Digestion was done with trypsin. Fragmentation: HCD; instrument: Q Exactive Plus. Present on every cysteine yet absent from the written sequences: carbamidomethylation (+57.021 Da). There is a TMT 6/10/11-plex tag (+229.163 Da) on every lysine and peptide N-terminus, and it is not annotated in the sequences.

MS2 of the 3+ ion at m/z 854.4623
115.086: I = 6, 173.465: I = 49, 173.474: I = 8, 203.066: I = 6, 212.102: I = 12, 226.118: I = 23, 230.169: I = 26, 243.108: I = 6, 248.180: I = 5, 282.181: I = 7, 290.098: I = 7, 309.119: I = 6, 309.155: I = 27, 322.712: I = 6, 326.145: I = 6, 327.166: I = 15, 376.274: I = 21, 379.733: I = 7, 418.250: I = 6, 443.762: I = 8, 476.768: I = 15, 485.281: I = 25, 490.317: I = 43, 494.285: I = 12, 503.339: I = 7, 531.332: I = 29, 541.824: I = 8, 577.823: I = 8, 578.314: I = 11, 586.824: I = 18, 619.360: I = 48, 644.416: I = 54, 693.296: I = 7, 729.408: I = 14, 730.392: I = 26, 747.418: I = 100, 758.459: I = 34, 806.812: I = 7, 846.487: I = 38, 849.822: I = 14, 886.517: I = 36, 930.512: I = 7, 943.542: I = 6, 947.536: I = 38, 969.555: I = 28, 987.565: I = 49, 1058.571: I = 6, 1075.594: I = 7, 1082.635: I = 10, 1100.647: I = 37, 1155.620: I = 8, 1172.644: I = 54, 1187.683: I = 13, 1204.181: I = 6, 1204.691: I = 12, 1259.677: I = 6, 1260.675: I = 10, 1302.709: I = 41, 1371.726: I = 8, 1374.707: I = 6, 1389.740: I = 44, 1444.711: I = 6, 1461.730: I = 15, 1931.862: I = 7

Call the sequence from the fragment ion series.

The precursor is at m/z 854.4623, its charge is 3+, and its neutral mass is 2560.365 Da.

y series, read from the C-terminus, starting from water plus a proton (19.018):
y1 376.274: +357.256 = K(+229.16)
y2 490.317: +114.043 = N
y3 619.360: +129.043 = E
y4 747.418: +128.058 = Q
y5 846.487: +99.069 = V
y6 947.536: +101.049 = T
y7 1075.594: +128.058 = Q
y8 1172.644: +97.050 = P
y9 1259.677: +87.033 = S
y10 1374.707: +115.030 = D
y11 1461.730: +87.023 = S
Last y -> MH+ (whole peptide): 1099.64 = a gap of unknown composition

b-ion ladder, read starting at the N-terminus, from a single proton (1.007):
b2 418.250: +417.243 = a gap consistent with G + M, or S + T, after taking off the terminal +229.16
b3 531.332: +113.082 = L/I
b4 644.416: +113.084 = L/I
b5 758.459: +114.043 = N
b6 886.517: +128.058 = Q
b7 987.565: +101.048 = T
b8 1100.647: +113.082 = L/I
b9 1187.683: +87.036 = S
b10 1302.709: +115.026 = D
b11 1389.740: +87.031 = S

These singly charged ions give only part of the sequence: [417.243]LLNQTLSDSPQTVQENK. L = Leu or Ile.

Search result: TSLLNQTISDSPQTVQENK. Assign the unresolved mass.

417.243 Da is (tmt)-TS, whose residues add up to 417.243.
Its calculated mass is 2560.375 Da, and the precursor gives 2560.365.

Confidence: 0.99
Peaks accounted for:
203.066 → internal SD
226.118 → internal PQ
230.169 → cleaved tag
243.108 → internal NQ
290.098 → internal SDS
309.155 → internal PQT-H2O
327.166 → internal PQT
376.274 → y1
418.250 → b2
490.317 → y2
503.339 → a3
531.332 → b3
577.823 → y8-H2O^2
578.314 → y8-NH3^2
586.824 → y8^2
619.360 → y3
644.416 → b4
729.408 → y4-H2O
730.392 → y4-NH3
747.418 → y4
758.459 → b5
846.487 → y5
886.517 → b6
930.512 → y6-NH3
947.536 → y6
969.555 → b7-H2O
987.565 → b7
1058.571 → y7-NH3
1075.594 → y7
1082.635 → b8-H2O
1100.647 → b8
1155.620 → y8-NH3
1172.644 → y8
1187.683 → b9
1259.677 → y9
1302.709 → b10
1371.726 → b11-H2O
1374.707 → y10
1389.740 → b11
1444.711 → y11-NH3
1461.730 → y11